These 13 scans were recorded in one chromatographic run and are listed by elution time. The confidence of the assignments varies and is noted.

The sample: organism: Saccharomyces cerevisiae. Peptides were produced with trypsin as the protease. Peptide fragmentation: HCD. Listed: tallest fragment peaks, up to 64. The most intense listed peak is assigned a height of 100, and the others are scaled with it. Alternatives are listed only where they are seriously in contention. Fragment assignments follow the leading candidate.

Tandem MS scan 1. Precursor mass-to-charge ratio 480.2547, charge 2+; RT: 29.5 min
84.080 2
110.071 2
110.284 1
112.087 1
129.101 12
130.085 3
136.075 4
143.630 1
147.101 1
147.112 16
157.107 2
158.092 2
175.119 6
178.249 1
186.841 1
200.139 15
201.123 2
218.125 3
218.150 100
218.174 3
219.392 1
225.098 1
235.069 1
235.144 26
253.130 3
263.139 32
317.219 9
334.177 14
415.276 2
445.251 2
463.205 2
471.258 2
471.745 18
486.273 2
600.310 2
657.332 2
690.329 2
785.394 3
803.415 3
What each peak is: {"175.119": "y1 +R", "690.329": "y6", "803.415": "y7 +I", "486.273": "b4", "600.310": "b5 +N", "657.332": "b6 +G", "785.394": "b7 +Q", "157.107": "y1-18", "158.092": "y1-17", "471.258": "prec-18(2+)", "471.745": "prec-17(2+)", "112.087": "imm(R-17)"}
Rank 1: RISENGQR [0.90]
Chemical formula: C37H66N16O14
Theoretical neutral mass: 958.4944 Da

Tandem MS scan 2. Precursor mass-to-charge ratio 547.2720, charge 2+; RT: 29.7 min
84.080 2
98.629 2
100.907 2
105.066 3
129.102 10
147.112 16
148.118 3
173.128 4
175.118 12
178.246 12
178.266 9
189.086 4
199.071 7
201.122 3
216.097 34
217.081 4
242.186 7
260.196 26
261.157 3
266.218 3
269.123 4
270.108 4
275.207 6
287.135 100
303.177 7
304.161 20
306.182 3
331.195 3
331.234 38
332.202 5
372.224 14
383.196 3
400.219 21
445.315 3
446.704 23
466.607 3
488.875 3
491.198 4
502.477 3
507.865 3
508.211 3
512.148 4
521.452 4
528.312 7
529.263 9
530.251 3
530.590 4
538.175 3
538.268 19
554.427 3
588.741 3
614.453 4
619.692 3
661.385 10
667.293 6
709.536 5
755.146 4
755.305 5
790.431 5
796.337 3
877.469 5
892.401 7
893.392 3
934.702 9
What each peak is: {"147.112": "y1 +K", "275.207": "y2 +K", "445.315": "y4 +AV", "661.385": "y6 +SE", "331.195": "y6(2+)", "790.431": "y7 +E", "877.469": "y8 +S", "217.081": "b2 +ES", "129.102": "y1-18", "199.071": "b2-18", "189.086": "a2", "538.268": "prec-18(2+)", "84.080": "imm(K-17)"}
Rank 1: ESSESEAVKK [0.90]
Chemical formula: C44H76N12O20
Theoretical neutral mass: 1092.5299 Da

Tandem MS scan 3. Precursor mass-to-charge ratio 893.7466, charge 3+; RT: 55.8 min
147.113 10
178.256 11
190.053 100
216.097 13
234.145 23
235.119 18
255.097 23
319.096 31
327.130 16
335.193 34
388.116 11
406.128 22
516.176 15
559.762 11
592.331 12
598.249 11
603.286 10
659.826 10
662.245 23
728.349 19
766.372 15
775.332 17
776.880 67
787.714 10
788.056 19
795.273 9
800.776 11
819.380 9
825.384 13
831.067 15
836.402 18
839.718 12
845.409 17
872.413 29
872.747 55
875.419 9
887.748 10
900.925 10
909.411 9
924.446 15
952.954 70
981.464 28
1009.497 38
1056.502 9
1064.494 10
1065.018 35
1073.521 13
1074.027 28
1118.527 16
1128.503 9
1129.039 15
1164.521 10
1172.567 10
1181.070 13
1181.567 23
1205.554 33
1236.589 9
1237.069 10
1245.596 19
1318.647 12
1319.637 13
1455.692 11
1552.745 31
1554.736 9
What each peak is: {"147.113": "y1 +K", "234.145": "y2 +S", "335.193": "y3 +T", "592.331": "y6 +ASV", "766.372": "y7 +C[+71.0371]", "924.446": "y9 +SA", "981.464": "y10 +G", "1118.527": "y11 +H", "559.762": "y11(2+)", "1205.554": "y12 +S", "603.286": "y12(2+)", "1318.647": "y13 +I", "659.826": "y13(2+)", "1455.692": "y14 +H", "728.349": "y14(2+)", "1552.745": "y15 +P", "776.880": "y15(2+)", "845.409": "y16(2+) +H", "952.954": "y18(2+) +SQ", "1009.497": "y19(2+) +L", "1073.521": "y20(2+) +Q", "1181.070": "y22(2+) +SQ", "787.714": "y22(3+)", "1245.596": "y23(2+) +E", "190.053": "b1 +[+42.0106]-M[+15.9949]", "319.096": "b2 +E", "406.128": "b3 +S", "662.245": "b5 +QQ", "775.332": "b6 +L", "836.402": "y16-18(2+)", "900.925": "y17-17(2+)", "1065.018": "y20-17(2+)", "1129.039": "y21-17(2+)", "1172.567": "y22-17(2+)", "1236.589": "y23-18(2+)", "1237.069": "y23-17(2+)", "255.097": "b2-64", "388.116": "b3-18", "516.176": "b4-18", "598.249": "b5-64", "1164.521": "b21-17(2+)", "872.413": "prec-64(3+)", "887.748": "prec-18(3+)", "216.097": "int(SQ)", "235.119": "int(HP)", "872.747": "prec-64(3+) iso1", "1074.027": "y20(2+) iso1", "1181.567": "y22(2+) iso1"}
Rank 1: [+42.0106]-M[+15.9949]ESQQLSQHPHISHGSAC[+71.0371]ASVTSK [0.90]

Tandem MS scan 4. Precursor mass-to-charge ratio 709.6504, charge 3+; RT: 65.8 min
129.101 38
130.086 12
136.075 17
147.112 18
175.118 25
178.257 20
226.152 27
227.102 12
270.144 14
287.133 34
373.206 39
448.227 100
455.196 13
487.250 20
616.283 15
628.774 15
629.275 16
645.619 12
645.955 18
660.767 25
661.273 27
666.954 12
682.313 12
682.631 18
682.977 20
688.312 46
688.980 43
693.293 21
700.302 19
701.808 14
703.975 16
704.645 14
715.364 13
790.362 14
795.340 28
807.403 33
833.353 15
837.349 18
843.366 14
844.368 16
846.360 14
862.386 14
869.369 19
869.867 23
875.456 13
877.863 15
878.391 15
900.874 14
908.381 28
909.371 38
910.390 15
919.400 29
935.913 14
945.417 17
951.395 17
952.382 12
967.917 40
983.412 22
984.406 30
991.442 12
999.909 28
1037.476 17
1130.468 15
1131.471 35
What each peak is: {"147.112": "y1 +K", "373.206": "y3 +PE", "487.250": "y4 +N", "616.283": "y5 +E", "715.364": "y6 +V", "862.386": "y7 +M[+15.9949]", "660.767": "y10(2+) +C[+71.0371]HM[+15.9949]", "900.874": "y14(2+)", "951.395": "y15(2+) +T", "999.909": "y16(2+) +P", "226.152": "b2 +KP", "807.403": "b7", "877.863": "b14(2+)", "129.101": "y1-18", "130.086": "y1-17", "844.368": "y7-18", "991.442": "y8-18", "628.774": "y10-64(2+)", "967.917": "y16-64(2+)", "790.362": "b7-17", "869.369": "b14-17(2+)", "688.312": "prec-64(3+)", "703.975": "prec-17(3+)", "270.144": "int(PTA)", "629.275": "y10-64(2+) iso1", "661.273": "y10(2+) iso1", "869.867": "b14-17(2+) iso1"}
Rank 1: KPTAFFDC[+71.0371]HM[+15.9949]M[+15.9949]VENPEK [0.90]

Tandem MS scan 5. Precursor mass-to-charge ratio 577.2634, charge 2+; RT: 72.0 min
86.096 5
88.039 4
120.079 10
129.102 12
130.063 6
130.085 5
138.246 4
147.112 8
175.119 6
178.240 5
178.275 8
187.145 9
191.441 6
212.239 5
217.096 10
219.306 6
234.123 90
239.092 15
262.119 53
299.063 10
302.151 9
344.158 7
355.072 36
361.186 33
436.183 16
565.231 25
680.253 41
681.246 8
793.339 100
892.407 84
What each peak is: {"147.112": "y1 +K", "436.183": "y3 +C[+71.0371]D", "565.231": "y4 +E", "680.253": "y5 +D", "793.339": "y6 +I", "892.407": "y7 +V", "262.119": "b2 +NF", "361.186": "b3 +V", "129.102": "y1-18", "130.085": "y1-17", "344.158": "b3-17", "234.123": "a2", "86.096": "imm(L/I)", "88.039": "imm(D)", "120.079": "imm(F)"}
Rank 1: NFVIDEC[+71.0371]DK [0.90]

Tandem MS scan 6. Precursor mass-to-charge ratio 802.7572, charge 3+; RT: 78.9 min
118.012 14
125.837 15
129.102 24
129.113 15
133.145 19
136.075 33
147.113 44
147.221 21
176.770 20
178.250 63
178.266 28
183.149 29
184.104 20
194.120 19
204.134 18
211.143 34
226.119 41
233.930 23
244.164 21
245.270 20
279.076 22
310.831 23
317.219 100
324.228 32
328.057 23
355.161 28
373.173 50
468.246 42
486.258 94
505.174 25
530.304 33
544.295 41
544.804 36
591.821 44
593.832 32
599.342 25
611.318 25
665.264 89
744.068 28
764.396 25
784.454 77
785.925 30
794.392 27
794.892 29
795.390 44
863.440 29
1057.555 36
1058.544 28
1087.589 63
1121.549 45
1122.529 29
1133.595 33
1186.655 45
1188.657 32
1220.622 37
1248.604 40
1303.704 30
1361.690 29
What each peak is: {"147.113": "y1 +K", "1121.549": "y10", "211.143": "b2 +LP", "324.228": "b3 +L", "1087.589": "b12", "544.295": "b12(2+)", "1186.655": "b13 +V", "593.832": "b13(2+)", "129.102": "y1-18", "183.149": "a2"}
Rank 1: LPLVGGHEGAGVVVGM[+15.9949]GENVKGWK [0.90]
Chemical formula: C107H172N30O31S
Theoretical neutral mass: 2405.2526 Da

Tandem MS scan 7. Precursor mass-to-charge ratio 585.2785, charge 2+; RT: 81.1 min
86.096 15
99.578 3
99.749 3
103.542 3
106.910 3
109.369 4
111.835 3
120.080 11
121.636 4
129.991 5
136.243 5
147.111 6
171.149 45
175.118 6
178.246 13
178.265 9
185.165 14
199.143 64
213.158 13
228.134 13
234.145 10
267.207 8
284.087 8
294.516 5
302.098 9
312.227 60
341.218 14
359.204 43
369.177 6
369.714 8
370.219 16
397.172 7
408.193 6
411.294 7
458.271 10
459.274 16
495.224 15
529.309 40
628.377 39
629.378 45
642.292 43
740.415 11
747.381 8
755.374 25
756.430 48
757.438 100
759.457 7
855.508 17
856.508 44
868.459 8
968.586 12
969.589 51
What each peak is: {"147.111": "y1 +K", "234.145": "y2 +S", "408.193": "y3 +C[+71.0371]", "495.224": "y4 +S", "642.292": "y5 +F", "755.374": "y6 +L", "868.459": "y7 +L", "302.098": "b3 +EGD", "284.087": "b3-18", "397.172": "b4-18", "86.096": "imm(L/I)", "120.080": "imm(F)"}
Rank 1: EGDLLFSC[+71.0371]SK [0.90]
Probable second peptide in the scan: VVLVQVAVPSR, charge 2, m/z 583.87; its peaks: y1 175.118, b2 199.143, b3 312.227, y3 359.204, b4 411.294, y4 458.271, y5 529.309, y6 628.377, y8 855.508, y9 968.586

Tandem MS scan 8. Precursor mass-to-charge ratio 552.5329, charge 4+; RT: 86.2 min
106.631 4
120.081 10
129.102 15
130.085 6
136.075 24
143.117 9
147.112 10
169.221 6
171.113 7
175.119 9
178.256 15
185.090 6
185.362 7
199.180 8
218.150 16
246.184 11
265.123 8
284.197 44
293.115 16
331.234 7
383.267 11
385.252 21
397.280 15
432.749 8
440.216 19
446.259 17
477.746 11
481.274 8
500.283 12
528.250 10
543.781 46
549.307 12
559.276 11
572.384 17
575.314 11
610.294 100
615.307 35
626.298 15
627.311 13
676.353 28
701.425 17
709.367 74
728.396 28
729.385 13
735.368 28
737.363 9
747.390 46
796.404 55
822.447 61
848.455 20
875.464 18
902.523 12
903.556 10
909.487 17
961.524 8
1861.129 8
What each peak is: {"175.119": "y1 +R", "735.368": "y6", "848.455": "y7 +L", "961.524": "y8 +I", "481.274": "y8(2+)", "627.311": "y10(2+) +YE", "528.250": "b4", "477.746": "b8(2+)", "559.276": "b9(2+) +Y", "120.081": "imm(F)", "136.075": "imm(Y)"}
Rank 1: KFHDLQNAYEILSDETKR [0.90]
Chemical formula: C97H151N27O32
Theoretical neutral mass: 2206.1018 Da
Probable second peptide in the scan: M[+15.9949]HLIDLGIATEAEVK, charge 3, m/z 552.63; its peaks: y1 147.112, y2 246.184, y4 446.259, b5 626.298, y6 676.353, y7 747.390, b7 796.404, b8 909.487

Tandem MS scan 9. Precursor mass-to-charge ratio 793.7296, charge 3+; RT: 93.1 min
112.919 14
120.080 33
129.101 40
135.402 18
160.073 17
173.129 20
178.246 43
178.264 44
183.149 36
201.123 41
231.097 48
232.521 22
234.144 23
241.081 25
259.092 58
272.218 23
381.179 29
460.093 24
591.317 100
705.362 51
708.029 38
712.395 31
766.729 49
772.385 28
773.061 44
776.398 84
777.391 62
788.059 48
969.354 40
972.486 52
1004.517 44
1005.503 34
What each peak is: {"234.144": "y2 +SK", "381.179": "y3 +M[+15.9949]", "591.317": "y5 +PI", "705.362": "y6 +N", "776.398": "y7 +A", "1004.517": "y9 +DI", "259.092": "b2 +EE", "1005.503": "b8", "129.101": "y1-18", "712.395": "y7-64", "241.081": "b2-18", "231.097": "a2", "788.059": "prec-17(3+)", "120.080": "imm(F)"}
Rank 1: EEFDDKLKELQDIANPIM[+15.9949]SK [0.90]
Chemical formula: C103H167N25O37S
Theoretical neutral mass: 2378.1675 Da

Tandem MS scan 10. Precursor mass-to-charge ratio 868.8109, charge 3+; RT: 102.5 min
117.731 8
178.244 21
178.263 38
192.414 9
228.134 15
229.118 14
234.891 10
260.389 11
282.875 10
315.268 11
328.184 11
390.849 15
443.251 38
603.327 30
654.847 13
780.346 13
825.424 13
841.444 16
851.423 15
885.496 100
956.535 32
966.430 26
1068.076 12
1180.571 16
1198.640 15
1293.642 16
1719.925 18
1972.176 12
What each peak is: {"603.327": "y5", "885.496": "y8 +PGK", "443.251": "y8(2+)", "956.535": "y9 +A", "228.134": "b2 +IN", "1719.925": "b16", "229.118": "int(ID)"}
Rank 1: INPDDRIDILGLAELAPGKPVTMR [0.60]

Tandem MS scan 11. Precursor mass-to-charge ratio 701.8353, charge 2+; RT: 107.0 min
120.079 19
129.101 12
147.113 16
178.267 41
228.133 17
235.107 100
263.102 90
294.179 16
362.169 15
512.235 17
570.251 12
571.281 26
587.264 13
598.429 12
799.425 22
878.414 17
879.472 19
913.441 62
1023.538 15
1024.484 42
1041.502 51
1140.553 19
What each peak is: {"147.113": "y1 +K", "294.179": "y2 +F", "571.281": "y4 +NY", "913.441": "y7 +NVE", "1041.502": "y8 +Q", "1140.553": "y9 +V", "263.102": "b2 +DF", "362.169": "b3 +V", "129.101": "y1-18", "1024.484": "y8-17", "235.107": "a2", "228.133": "int(VQ)", "120.079": "imm(F)"}
Rank 1: DFVQNVENYFK [0.99]
Chemical formula: C65H91N15O20
Theoretical neutral mass: 1401.6565 Da

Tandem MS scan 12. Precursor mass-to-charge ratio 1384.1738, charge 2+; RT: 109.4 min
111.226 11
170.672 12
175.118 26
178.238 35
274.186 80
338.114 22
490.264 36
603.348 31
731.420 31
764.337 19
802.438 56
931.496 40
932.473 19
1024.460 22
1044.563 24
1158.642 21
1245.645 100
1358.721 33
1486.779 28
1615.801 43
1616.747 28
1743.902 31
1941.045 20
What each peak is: {"175.118": "y1 +R", "274.186": "y2 +V", "490.264": "y4 +TD", "603.348": "y5 +I", "802.438": "y7 +AQ", "931.496": "y8 +E", "1044.563": "y9 +L", "1245.645": "y11 +SN", "1358.721": "y12 +I", "1486.779": "y13 +Q", "1615.801": "y14 +E", "1743.902": "y15 +Q", "338.114": "b2 +YC[+71.0371]", "764.337": "b6", "1024.460": "b8 +M[+15.9949]I"}
Rank 1: YC[+71.0371]GQLQM[+15.9949]IQEQISNLEAQITDVR [0.90]

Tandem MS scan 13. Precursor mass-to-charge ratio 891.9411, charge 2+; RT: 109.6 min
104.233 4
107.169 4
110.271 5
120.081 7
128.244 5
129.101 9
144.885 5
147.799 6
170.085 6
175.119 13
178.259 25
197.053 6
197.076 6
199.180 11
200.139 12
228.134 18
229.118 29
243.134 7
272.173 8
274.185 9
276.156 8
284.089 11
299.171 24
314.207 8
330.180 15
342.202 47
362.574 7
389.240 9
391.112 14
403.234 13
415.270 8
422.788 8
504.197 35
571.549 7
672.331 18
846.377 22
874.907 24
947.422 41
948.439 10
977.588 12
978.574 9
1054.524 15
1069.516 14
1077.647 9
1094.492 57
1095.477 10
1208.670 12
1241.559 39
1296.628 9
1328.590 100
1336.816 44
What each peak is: {"175.119": "y1 +R", "274.185": "y2 +V", "403.234": "y3 +E", "672.331": "y6 +GPD", "846.377": "y7 +C[+71.0371]", "947.422": "y8 +T", "1094.492": "y9 +F", "1241.559": "y10 +F", "1328.590": "y11 +S", "229.118": "b2 +LD", "342.202": "b3 +L", "314.207": "a3", "120.081": "imm(F)"}
Rank 1: LDLISFFTC[+71.0371]GPDEVR [0.90]